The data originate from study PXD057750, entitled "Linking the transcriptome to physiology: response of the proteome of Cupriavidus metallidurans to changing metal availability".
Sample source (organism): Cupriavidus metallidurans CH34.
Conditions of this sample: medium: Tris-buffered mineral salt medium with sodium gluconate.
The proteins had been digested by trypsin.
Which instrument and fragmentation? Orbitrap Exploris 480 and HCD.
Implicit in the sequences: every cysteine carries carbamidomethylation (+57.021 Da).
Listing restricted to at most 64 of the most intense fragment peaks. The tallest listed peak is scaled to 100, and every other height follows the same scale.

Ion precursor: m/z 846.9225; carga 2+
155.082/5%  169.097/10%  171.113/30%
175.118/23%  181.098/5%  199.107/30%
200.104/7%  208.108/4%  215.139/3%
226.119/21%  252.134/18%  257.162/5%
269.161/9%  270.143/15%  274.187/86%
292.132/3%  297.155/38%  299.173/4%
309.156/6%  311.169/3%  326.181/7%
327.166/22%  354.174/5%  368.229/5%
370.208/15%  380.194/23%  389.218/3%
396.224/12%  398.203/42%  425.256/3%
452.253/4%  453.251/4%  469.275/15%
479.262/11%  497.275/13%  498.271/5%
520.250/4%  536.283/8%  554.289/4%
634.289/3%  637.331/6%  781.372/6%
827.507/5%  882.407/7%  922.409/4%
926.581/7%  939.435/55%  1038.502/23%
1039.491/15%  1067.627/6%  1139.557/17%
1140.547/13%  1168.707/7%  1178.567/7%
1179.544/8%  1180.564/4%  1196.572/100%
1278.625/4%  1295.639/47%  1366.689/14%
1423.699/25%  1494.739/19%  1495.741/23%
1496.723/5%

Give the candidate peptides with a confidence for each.
TPAGAVGTVGTFNMDVR (confidence 99%)

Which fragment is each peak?
169.097 -> internal-PA, 171.113 -> a2, 175.118 -> y1, 181.098 -> b2-H2O, 199.107 -> b2, 200.104 -> internal-AGA, 226.119 -> internal-PAG, 252.134 -> b3-H2O, 257.162 -> y2-NH3, 270.143 -> b3, 274.187 -> y2, 297.155 -> internal-PAGA, 299.173 -> a4, 309.156 -> b4-H2O, 327.166 -> b4, 370.208 -> a5, 380.194 -> b5-H2O, 389.218 -> y3, 396.224 -> internal-PAGAV, 398.203 -> b5, 469.275 -> a6, 479.262 -> b6-H2O, 497.275 -> b6, 520.250 -> y4, 536.283 -> b7-H2O, 554.289 -> b7, 634.289 -> y5, 637.331 -> b8-H2O, 781.372 -> y6, 882.407 -> y7, 922.409 -> y8-NH3, 939.435 -> y8, 1038.502 -> y9, 1139.557 -> y10, 1178.567 -> y11-H2O, 1179.544 -> y11-NH3, 1196.572 -> y11, 1278.625 -> y12-NH3, 1295.639 -> y12, 1366.689 -> y13, 1423.699 -> y14, 1494.739 -> y15, 1495.741 -> y15 isotope

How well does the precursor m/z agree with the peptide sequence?
The theoretical m/z is 846.9223, which gives an error of +0.2 ppm.

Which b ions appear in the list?
b2, b3, b4, b5, b6 and b7.

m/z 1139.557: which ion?
Ion y10 is the peak at m/z 1139.557: the last 10 residues (TVGTFNMDVR), charge 1+.